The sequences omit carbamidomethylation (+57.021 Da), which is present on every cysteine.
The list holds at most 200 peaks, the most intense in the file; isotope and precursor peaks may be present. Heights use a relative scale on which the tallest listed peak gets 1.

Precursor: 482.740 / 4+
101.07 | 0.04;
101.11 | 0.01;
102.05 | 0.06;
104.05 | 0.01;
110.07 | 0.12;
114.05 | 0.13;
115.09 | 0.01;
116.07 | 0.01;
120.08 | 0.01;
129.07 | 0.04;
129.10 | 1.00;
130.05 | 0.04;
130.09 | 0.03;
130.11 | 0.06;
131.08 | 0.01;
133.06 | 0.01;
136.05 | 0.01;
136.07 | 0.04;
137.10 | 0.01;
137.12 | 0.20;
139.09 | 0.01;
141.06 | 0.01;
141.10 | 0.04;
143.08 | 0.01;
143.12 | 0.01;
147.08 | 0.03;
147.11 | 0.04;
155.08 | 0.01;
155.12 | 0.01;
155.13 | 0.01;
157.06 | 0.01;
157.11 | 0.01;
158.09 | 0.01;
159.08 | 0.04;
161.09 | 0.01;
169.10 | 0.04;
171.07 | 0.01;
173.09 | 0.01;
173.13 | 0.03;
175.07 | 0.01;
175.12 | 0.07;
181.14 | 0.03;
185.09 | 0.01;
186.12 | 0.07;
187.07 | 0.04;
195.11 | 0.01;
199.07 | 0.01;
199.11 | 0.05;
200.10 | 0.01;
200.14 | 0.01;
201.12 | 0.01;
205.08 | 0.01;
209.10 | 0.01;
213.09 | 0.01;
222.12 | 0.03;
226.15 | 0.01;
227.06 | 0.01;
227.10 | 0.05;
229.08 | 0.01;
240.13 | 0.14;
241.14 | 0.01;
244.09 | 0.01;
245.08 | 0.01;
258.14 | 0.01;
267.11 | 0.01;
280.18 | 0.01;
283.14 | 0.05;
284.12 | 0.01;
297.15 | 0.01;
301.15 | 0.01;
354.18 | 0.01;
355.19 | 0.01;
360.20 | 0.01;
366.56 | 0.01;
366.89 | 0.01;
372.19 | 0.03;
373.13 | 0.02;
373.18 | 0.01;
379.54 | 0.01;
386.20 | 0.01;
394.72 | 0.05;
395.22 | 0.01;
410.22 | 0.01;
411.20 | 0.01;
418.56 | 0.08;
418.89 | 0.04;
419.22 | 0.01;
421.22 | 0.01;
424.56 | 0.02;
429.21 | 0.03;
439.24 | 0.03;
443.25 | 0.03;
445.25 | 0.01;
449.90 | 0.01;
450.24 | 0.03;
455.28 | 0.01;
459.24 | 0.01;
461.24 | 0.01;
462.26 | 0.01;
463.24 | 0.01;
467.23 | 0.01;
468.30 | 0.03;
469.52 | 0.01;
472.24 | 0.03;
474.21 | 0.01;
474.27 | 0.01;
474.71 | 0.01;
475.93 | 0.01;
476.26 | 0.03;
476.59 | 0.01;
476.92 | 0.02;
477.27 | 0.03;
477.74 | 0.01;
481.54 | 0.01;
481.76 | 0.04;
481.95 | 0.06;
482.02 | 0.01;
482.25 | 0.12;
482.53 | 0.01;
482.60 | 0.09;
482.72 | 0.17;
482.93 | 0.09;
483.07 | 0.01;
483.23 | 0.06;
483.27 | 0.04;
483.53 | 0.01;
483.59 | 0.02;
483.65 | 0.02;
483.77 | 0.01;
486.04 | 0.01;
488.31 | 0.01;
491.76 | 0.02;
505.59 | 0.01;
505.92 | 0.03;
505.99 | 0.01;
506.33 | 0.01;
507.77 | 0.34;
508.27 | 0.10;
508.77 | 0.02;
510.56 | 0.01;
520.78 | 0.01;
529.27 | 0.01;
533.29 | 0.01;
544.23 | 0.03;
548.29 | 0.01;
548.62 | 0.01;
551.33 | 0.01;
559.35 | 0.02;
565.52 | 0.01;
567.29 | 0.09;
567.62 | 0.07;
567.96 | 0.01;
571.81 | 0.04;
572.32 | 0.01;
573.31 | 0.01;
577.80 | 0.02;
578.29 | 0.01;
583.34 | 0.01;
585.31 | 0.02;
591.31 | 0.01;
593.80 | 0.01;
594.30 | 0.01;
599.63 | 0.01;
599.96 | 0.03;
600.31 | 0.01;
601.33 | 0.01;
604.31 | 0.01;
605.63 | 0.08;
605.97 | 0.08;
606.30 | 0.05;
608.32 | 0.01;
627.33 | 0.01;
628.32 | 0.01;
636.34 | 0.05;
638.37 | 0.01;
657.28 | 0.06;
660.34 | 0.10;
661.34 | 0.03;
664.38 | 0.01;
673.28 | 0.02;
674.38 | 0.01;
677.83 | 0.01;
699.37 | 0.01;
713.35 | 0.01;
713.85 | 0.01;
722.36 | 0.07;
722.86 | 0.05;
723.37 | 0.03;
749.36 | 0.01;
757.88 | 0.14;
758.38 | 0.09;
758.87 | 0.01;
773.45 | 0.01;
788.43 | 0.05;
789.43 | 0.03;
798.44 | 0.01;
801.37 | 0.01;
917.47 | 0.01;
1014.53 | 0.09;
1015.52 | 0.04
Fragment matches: [(161.09, "y2"), (445.25, "y5"), (573.31, "y6"), (660.34, "y7"), (788.43, "y8"), (394.72, "y8++"), (459.24, "y9++"), (1014.53, "y10"), (507.77, "y10++"), (571.81, "y11++"), (636.34, "y12++"), (424.56, "y12+++"), (722.36, "y14++"), (757.88, "y15++"), (505.59, "y15+++"), (548.29, "y16+++"), (567.29, "y17+++"), (605.63, "y18+++"), (114.05, "b1"), (229.08, "b2"), (657.28, "b7"), (143.08, "y2-H2O"), (200.10, "y3-H2O"), (450.24, "y9-H2O++"), (627.33, "y12-H2O++"), (713.35, "y14-H2O++"), (713.85, "y14-NH3++"), (749.36, "y15-NH3++"), (244.09, "int. AGD"), (301.15, "int. DGK"), (372.19, "int. DGKA"), (373.13, "int. AGDE"), (101.07, "imm. Q"), (101.11, "imm. K"), (102.05, "imm. E"), (508.27, "y10++ 13C"), (508.77, "y10++ 13C2"), (567.62, "y17+++ 13C"), (567.96, "y17+++ 13C2"), (572.32, "y11++ 13C"), (605.97, "y18+++ 13C"), (606.30, "y18+++ 13C2"), (661.34, "y7 13C"), (758.38, "y15++ 13C"), (789.43, "y8 13C"), (1015.52, "y10 13C")]
Best hit: (+42.01)-ADGKAGDEKPEKSQRAGAA (confidence 99%)
Modifications: acetylation on the N-terminus
Monoisotopic mass: 1926.9395 Da
Share of listed intensity explained: 32%
Protein: PEST proteolytic signal-containing nuclear protein (PCNP, Q8WW12)
Position in protein: 2-20
Protein's organism: Homo sapiens

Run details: In terms of species, the sample is from Homo sapiens. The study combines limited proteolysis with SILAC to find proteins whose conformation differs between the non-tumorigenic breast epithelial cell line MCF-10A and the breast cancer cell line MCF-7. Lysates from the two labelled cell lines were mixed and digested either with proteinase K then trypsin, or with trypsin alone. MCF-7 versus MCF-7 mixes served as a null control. Sample details: material: cell lysate; method: SILAC, Q Exactive; silac pair: MCF-10A vs MCF-7. Frag. method: HCD.